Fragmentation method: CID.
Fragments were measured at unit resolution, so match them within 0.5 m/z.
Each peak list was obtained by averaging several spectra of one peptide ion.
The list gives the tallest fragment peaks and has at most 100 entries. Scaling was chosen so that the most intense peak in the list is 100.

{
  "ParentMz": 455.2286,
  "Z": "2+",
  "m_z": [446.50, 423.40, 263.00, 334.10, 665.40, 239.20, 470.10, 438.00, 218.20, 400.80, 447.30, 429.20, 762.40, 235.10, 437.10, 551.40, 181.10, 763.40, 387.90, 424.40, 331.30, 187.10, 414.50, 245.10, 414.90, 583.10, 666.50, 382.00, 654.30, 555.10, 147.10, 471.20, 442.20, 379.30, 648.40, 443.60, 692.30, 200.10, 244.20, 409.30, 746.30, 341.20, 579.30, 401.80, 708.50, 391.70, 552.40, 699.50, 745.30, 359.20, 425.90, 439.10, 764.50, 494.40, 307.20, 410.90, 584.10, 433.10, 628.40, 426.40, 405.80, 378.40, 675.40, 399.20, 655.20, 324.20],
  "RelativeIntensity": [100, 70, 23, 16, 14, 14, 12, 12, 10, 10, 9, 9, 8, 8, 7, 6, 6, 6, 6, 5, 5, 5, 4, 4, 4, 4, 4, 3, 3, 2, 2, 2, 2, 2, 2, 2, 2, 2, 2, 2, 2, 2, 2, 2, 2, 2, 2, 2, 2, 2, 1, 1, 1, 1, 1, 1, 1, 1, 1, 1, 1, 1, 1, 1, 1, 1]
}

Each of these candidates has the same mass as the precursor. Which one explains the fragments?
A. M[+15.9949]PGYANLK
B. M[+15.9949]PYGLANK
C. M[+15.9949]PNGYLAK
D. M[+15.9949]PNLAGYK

Answer: C, M[+15.9949]PNGYLAK.

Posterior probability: 99%
Ion assignments: 147.10: y1, 218.20: y2, 245.10: b2, 331.30: y3, 446.50: precursor-H2O++, 551.40: y5, 552.40: y5 iso1, 648.40: y6-NH3, 665.40: y6, 666.50: y6 iso1, 692.30: b6, 762.40: y7, 763.40: b7, 764.50: b7 iso1